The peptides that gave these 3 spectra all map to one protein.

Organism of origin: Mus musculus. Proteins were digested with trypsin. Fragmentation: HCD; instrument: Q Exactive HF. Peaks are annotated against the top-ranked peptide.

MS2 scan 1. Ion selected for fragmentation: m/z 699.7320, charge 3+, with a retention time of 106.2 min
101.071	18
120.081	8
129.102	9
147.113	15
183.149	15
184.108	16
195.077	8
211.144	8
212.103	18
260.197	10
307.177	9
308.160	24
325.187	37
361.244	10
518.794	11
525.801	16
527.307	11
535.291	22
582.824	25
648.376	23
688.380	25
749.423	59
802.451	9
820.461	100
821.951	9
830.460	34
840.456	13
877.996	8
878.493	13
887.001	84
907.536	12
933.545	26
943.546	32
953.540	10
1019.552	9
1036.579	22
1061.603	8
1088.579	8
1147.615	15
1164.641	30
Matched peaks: y1 +K 147.113; y2 +L 260.197; y3 +T 361.244; y5 +CA 535.291; y6 +L 648.376; y7 +T 749.423; y8 +A 820.461; y9 +I 933.545; y10 +Q 1061.603; y15++ 830.460; y16++ +L 887.001; y17++ +I 943.546; b2 +NP 212.103; b3 +I 325.187; b8 907.536; b9 +E 1036.579; b9++ 518.794; b10 +Q 1164.641; b10++ 582.824; y1-H2O 129.102; y8-H2O 802.451; y15-NH3++ 821.951; y16-H2O++ 877.996; y16-NH3++ 878.493; b2-NH3 195.077; b3-H2O 307.177; b3-NH3 308.160; b9-NH3 1019.552; b10-NH3 1147.615; a2 184.108; int(PI-CO) 183.149; int(PI) 211.144; Imm-Q 101.071
Interpretation: NPILERLAEQIATLCATLK (confidence 99%)

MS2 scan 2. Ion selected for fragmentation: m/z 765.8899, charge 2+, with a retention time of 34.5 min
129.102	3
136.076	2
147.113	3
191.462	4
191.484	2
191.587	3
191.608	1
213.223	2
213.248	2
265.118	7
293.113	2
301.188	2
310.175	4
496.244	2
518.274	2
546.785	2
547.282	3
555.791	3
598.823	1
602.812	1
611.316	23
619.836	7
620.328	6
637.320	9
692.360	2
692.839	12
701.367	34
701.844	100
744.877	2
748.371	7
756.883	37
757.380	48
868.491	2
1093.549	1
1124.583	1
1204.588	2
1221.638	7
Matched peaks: y1 +K 147.113; y2 +Y 310.175; y4 +GE 496.244; y10++ 619.836; y11++ +Y 701.367; b2 +EY 293.113; b8++ 518.274; b9++ +G 546.785; b11++ +EY 692.839; y1-H2O 129.102; y9-NH3 1124.583; y10-NH3 1221.638; y11-H2O++ 692.360; b10-NH3 1204.588; a2 265.118; p-H2O++ 756.883; p-NH3++ 757.380; Imm-Y 136.076; b9++ iso1 547.282
Interpretation: EYPAVRYRGEYK (confidence 99%)

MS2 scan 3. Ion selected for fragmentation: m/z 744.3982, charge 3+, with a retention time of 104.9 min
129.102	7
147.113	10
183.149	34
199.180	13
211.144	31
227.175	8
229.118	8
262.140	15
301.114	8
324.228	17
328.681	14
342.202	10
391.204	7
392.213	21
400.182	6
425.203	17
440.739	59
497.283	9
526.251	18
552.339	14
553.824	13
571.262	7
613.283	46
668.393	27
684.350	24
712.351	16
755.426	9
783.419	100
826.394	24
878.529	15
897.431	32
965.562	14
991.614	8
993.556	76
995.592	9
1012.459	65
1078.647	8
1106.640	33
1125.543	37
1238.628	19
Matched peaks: y1 +K 147.113; y2 +D 262.140; y3 +Y 425.203; y4 +T 526.251; y5 +S 613.283; y6 +V 712.351; y7 +N 826.394; y8 +A 897.431; y9 +D 1012.459; y10 +L 1125.543; y11 +L 1238.628; b5 571.262; b6 +I 684.350; b7 +V 783.419; b7++ 392.213; b8++ +P 440.739; b9 +I 993.556; b9++ 497.283; b10 +L 1106.640; b10++ 553.824; y1-H2O 129.102; a7 755.426; a9 965.562; a10 1078.647; int(PI-CO) 183.149; int(IL-CO) 199.180; int(PI) 211.144; int(IL) 227.175; int(LD) 229.118; int(DAN) 301.114; int(PIL) 324.228; int(LLD) 342.202; int(DANV) 400.182; int(PILLD) 552.339; int(PMRAIV) 668.393
Interpretation: DPMRAIVPILLDANVSTYDK (confidence 99%)

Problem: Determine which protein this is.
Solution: Syntaxin-binding protein 1 (Stxbp1, O08599).

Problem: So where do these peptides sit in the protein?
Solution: NPILERLAEQIATLCATLK (166-184), EYPAVRYRGEYK (185-196), DPMRAIVPILLDANVSTYDK (385-404).

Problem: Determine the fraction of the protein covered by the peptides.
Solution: 9%, that is 51 of 594 residues.